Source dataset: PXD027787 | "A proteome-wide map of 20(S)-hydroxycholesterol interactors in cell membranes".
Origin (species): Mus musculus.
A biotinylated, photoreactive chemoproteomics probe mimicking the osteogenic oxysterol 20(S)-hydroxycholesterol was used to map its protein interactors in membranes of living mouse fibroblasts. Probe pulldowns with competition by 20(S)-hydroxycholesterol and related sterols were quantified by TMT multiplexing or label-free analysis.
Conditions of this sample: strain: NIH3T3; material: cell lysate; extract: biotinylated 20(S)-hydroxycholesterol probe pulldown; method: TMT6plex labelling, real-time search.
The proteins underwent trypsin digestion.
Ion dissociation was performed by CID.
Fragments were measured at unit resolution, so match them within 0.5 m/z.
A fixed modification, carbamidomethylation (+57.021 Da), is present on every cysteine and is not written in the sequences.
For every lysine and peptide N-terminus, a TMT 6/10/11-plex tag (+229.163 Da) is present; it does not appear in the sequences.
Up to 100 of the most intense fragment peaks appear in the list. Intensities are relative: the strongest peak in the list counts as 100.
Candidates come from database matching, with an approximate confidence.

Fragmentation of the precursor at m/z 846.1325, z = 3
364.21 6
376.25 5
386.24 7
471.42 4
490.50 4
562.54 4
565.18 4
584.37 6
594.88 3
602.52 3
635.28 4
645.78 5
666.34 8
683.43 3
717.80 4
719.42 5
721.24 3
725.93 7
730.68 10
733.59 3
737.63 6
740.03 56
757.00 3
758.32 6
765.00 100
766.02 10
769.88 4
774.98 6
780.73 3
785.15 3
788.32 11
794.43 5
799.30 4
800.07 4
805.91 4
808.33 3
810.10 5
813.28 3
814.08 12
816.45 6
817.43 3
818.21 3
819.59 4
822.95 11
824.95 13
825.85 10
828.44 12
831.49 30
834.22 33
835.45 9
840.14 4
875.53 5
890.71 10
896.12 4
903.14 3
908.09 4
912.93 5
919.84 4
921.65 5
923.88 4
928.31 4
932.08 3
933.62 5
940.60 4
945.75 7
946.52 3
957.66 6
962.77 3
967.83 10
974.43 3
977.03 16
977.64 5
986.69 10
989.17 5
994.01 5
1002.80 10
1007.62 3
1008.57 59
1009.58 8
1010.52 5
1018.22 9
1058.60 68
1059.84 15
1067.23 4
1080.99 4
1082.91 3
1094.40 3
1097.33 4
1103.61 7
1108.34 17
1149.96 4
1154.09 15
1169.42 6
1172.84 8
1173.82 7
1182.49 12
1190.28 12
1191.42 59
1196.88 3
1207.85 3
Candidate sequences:
  TSFTVQDLKPFTEYVFR	99%
Modified residues: only the fixed ones | Calculated monoisotopic mass: 2535.3779 Da | Precursor error: -0.9 ppm | Intensity explained: 39% | Protein: Interleukin-6 receptor subunit beta (Il6st, Q00560) | Location: 280-296 | Taxon: Mus musculus | Measured neutral mass: 2535.376 Da | Order not fixed by the main ion series: T1-F3, V5-Q6, L8-K9, F11-E13, Y14-V15, F16-R17
Annotated peaks: b(3) = 565.18; b(4) = 666.34; b(9)²⁺ = 740.03; y(10)²⁺ = 765.00; b(10)²⁺ = 788.32; y(11)²⁺ = 822.95; b(13)-H2O²⁺ = 967.83; b(13)²⁺ = 977.03; y(14)²⁺ = 986.69; b(7) = 1008.57; b(7) M+1 = 1009.58; b(14)²⁺ or y(8) = 1058.60; b(15)²⁺ = 1108.34